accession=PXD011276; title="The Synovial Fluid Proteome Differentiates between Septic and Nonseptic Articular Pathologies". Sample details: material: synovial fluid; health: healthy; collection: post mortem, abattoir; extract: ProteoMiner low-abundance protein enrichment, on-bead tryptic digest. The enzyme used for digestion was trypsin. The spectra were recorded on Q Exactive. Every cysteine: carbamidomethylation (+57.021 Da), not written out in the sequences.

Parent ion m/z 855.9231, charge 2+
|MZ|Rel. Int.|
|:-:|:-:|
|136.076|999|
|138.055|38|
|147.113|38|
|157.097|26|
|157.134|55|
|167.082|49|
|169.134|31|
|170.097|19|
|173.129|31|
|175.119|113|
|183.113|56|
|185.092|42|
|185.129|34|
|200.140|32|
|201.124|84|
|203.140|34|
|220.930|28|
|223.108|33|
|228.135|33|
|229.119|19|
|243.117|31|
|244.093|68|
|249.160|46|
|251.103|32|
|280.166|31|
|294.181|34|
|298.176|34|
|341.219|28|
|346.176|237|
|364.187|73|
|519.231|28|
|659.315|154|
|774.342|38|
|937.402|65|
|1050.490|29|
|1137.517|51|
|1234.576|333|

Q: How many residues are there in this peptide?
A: A total of 14 residues.

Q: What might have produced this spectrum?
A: LSYLPSLYDYSAYR, 0.99

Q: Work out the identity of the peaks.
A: [(175.119, "y1"), (659.315, "y5"), (774.342, "y6"), (937.402, "y7"), (1050.490, "y8"), (1137.517, "y9"), (1234.576, "y10"), (201.124, "b2"), (364.187, "b3"), (183.113, "b2-H2O"), (346.176, "b3-H2O"), (173.129, "a2"), (157.097, "int. PS-CO"), (167.082, "int. PS-H2O"), (185.092, "int. PS"), (223.108, "int. SY-CO"), (251.103, "int. SY"), (280.166, "int. LPS-H2O"), (298.176, "int. LPS"), (136.076, "Y immonium")]

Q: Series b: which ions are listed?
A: b2 and b3.